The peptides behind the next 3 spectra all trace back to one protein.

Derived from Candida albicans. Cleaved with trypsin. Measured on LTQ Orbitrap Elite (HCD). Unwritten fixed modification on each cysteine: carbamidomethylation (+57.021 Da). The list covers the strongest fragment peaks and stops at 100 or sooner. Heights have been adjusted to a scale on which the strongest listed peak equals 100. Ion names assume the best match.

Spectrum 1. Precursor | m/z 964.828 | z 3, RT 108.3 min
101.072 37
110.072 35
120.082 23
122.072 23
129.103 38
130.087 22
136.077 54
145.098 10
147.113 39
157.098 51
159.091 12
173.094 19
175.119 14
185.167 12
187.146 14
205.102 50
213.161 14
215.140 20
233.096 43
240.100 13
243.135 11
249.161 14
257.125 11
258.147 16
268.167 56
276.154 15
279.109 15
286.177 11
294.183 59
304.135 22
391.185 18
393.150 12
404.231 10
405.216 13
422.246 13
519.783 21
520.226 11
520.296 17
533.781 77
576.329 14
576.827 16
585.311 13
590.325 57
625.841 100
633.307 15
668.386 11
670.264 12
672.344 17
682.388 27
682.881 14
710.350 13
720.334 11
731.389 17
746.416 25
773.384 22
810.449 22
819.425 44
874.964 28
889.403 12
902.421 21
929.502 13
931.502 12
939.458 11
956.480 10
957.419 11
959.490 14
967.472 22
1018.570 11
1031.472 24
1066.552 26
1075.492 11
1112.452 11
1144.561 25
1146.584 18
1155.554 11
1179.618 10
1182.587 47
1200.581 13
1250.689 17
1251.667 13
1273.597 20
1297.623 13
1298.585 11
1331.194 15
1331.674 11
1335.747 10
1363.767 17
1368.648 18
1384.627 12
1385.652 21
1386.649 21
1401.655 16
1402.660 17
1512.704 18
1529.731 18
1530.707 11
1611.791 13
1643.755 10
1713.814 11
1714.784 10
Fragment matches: {"147.113": "y1", "294.183": "y2", "422.246": "y3", "585.311": "y4", "672.344": "y5", "773.384": "y6", "902.421": "y7", "1031.472": "y8", "1144.561": "y9", "1273.597": "y10", "1401.655": "y11", "1529.731": "y12", "1713.814": "y14", "233.096": "b2", "304.135": "b3", "731.389": "b7", "929.502": "b9", "1066.552": "b10", "533.781": "b10++", "1179.618": "b11", "590.325": "b11++", "1250.689": "b12", "625.841": "b12++", "1363.767": "b13", "682.388": "b13++", "746.416": "b14++", "810.449": "b15++", "874.964": "b16++", "931.502": "b17++", "129.103": "y1-H2O", "130.087": "y1-NH3", "404.231": "y3-H2O", "405.216": "y3-NH3", "1384.627": "y11-NH3", "1512.704": "y12-NH3", "205.102": "a2", "215.140": "internal EL-CO", "243.135": "internal EL", "257.125": "internal QQ", "101.072": "imm Q", "110.072": "imm H", "120.082": "imm F", "136.077": "imm Y", "1402.660": "y11 13C"}
Suggested sequence: TMAASLRPTHLAIQQELEETSYQFK, 99%
Probable co-eluting peptide: ATIYDQSTGQTIELADPEHPELADFK/3 at m/z 963.80, with b2 173.094, b3 286.177, y7 819.425, y10 1182.587, y12 1368.648

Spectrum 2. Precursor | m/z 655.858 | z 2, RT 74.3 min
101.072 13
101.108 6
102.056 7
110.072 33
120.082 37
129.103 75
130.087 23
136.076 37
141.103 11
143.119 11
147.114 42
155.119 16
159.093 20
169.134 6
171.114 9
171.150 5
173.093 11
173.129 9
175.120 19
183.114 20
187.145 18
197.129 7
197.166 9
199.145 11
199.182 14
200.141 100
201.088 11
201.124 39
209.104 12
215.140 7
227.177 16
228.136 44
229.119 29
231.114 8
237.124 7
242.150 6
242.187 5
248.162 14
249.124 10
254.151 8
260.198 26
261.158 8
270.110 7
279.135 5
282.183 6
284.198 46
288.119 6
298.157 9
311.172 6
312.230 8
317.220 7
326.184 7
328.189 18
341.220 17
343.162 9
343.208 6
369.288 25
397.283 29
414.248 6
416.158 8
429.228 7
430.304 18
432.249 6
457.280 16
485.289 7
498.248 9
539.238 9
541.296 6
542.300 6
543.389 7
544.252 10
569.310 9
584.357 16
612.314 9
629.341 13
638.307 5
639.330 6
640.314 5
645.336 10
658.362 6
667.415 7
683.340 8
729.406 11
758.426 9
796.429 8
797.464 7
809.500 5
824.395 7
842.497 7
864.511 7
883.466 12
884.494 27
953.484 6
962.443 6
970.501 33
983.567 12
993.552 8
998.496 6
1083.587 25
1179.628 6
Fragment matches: {"147.114": "y1", "260.198": "y2", "317.220": "y3", "432.249": "y4", "569.310": "y5", "796.429": "y7", "883.466": "y8", "970.501": "y9", "1083.587": "y10", "542.300": "y10++", "228.136": "b2", "341.220": "b3", "129.103": "y1-H2O", "130.087": "y1-NH3", "242.187": "y2-H2O", "953.484": "y9-NH3", "200.141": "a2", "101.108": "imm K", "110.072": "imm H"}
Suggested sequence: NLLSSLNHDGIK, 99%
Probable co-eluting peptide: DIVVSNVVAAPAR/2 at m/z 655.88, with y1 175.120, b2 229.119, b3 328.189, y3 343.208, y4 414.248, y5 485.289, y6 584.357, y8 797.464, y9 884.494, y10 983.567

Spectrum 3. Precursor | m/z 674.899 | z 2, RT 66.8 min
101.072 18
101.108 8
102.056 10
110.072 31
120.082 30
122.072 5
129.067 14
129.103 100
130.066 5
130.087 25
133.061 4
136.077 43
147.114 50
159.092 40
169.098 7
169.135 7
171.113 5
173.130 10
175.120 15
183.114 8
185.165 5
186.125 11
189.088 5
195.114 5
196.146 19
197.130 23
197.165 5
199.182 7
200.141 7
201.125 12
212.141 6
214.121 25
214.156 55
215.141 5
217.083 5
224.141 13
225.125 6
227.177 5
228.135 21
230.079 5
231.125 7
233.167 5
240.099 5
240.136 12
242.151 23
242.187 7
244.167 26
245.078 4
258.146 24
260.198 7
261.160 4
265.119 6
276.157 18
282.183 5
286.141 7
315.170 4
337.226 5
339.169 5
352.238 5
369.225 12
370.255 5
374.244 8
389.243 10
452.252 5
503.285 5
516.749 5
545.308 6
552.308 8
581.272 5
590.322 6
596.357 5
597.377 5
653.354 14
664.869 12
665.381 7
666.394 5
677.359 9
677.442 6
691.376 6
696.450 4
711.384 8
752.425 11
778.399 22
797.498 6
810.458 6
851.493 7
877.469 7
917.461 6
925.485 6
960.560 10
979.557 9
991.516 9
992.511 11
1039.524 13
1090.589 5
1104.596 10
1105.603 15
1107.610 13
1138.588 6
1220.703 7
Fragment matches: {"147.114": "y1", "276.157": "y2", "389.243": "y3", "552.308": "y4", "653.354": "y5", "752.425": "y6", "851.493": "y7", "979.557": "y8", "1107.610": "y9", "1220.703": "y10", "242.187": "b2", "370.255": "b3", "597.377": "b5", "696.450": "b6", "797.498": "b7", "960.560": "b8", "129.103": "y1-H2O", "130.087": "y1-NH3", "258.146": "y2-H2O", "1090.589": "y9-NH3", "545.308": "y9-H2O++", "352.238": "b3-H2O", "101.108": "a1", "666.394": "p-NH3++", "101.072": "imm Q", "102.056": "imm E", "136.077": "imm Y"}
Suggested sequence: KLQQVVTYLEK, 99%
Probable co-eluting peptide: QILNVSTSENLK/2 at m/z 673.37, with b2 242.151, y2 260.198, y3 374.244, y4 503.285, y5 590.322, y7 778.399, y8 877.469, y9 991.516, y10 1104.596

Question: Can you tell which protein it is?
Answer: dynamin GTPase (MGM1, Q5AFB7).

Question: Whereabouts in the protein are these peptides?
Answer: NLLSSLNHDGIK (208-219), TMAASLRPTHLAIQQELEETSYQFK (488-512), KLQQVVTYLEK (720-730).

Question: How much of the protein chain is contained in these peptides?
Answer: 48 of 897 amino acid residues (5%).